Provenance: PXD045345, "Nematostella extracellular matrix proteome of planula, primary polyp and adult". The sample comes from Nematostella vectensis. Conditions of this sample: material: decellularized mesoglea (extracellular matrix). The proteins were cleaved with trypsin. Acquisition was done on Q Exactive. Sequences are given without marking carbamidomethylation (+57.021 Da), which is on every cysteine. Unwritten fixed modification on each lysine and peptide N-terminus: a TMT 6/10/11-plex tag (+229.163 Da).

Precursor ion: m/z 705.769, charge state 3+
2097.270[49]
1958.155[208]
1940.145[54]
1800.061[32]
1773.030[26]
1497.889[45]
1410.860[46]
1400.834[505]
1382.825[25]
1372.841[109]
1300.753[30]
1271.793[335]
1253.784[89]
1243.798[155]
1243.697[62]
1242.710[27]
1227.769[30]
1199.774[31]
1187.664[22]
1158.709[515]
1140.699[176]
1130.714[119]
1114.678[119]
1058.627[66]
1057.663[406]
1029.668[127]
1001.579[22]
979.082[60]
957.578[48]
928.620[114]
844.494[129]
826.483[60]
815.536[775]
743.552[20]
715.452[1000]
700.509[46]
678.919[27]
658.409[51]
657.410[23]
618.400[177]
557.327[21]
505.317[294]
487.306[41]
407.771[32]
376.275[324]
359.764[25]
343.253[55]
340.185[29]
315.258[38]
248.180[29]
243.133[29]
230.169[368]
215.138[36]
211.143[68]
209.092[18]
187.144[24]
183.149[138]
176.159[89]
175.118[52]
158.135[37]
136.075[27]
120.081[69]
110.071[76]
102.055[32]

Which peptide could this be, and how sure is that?
IKDLETLEPLEK
Match probability: 99%

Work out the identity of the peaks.
immonium E at 102.06 | PL-CO internal at 183.15 | TL-CO internal at 187.14 | PL internal at 211.14 | TL internal at 215.14 | whole tag at 230.17 | LE internal at 243.13 | a1 at 315.26 | LEP internal at 340.19 | b1 at 343.25 | y1 at 376.28 | y2-H2O at 487.31 | y2 at 505.32 | y3 at 618.40 | b2 at 700.51 | y4 at 715.45 | b3 at 815.54 | y5-H2O at 826.48 | y5 at 844.49 | b4 at 928.62 | y6 at 957.58 | a5 at 1029.67 | b5 at 1057.66 | y7 at 1058.63 | a6 at 1130.71 | b6-H2O at 1140.70 | b6 at 1158.71 | y8 at 1187.66 | a7 at 1243.80 | b7-H2O at 1253.78 | b7 at 1271.79 | y9 at 1300.75 | a8 at 1372.84 | b8-H2O at 1382.83 | b8 at 1400.83 | b9 at 1497.89 | y11 at 1773.03

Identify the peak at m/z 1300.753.
m/z 1300.753, ion y9, the last 9 residues (LETLEPLEK), charge 1+.

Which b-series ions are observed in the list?
b1, b2, b3, b4, b5, b6, b7, b8 and b9.